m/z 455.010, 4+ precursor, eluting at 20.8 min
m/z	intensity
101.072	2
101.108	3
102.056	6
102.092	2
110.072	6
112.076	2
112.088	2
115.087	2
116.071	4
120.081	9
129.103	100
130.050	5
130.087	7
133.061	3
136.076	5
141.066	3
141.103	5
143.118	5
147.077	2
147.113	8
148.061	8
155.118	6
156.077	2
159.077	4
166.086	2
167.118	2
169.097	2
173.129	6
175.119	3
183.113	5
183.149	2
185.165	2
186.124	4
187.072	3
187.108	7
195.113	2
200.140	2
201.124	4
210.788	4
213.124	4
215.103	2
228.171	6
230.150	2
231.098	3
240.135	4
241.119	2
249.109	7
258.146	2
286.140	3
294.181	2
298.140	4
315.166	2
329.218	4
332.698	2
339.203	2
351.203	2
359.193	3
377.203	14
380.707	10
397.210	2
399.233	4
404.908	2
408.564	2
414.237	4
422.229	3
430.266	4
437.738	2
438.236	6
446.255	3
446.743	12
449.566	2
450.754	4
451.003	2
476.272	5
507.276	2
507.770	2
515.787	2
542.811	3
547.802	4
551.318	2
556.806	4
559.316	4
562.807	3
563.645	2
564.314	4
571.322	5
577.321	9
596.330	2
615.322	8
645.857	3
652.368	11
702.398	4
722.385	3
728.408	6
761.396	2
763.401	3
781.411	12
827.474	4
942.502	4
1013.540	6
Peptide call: KADVISREGGKVTVKTE (firm)
Elemental formula: C77H137N23O27
Theoretical neutral mass: 1816.0054 Da
Matched intensity: 25%
Precursor neutral mass: 1816.011 Da
Residues the ladder does not order: S6-G10
Interpreted peaks: 101.108 (a1); 102.056 (imm E); 112.088 (imm R-NH3); 130.050 (y1-H2O); 148.061 (y1); 183.113 (b2-NH3); 200.140 (b2); 231.098 (y2-H2O); 249.109 (y2); 286.140 (internal-ADV); 298.140 (b3-NH3); 315.166 (b3); 329.218 (internal-KVT); 359.193 (y3-H2O); 377.203 (y3); 397.210 (b4-NH3); 414.237 (b4); 430.266 (internal-TVKT); 450.754 (precursor-NH3⁴⁺); 451.003 (precursor-NH3⁴⁺ M+1); 476.272 (y4); 507.276 (b10²⁺); 562.807 (b11-NH3²⁺); 563.645 (y16³⁺); 571.322 (b11²⁺); 577.321 (y5); 645.857 (y12²⁺); 702.398 (y13²⁺); 1013.540 (b10)

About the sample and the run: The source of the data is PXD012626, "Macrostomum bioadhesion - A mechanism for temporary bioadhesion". The sample is from Macrostomum lignano. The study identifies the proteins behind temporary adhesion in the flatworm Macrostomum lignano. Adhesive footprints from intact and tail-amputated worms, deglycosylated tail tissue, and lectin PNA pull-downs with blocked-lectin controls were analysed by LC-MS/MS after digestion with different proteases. The sample: strain: DV1; material: tail tissue; extract: deglycosylated. Proteins were subjected to digestion with Lys-N. Instrument and fragmentation method: Q Exactive, HCD.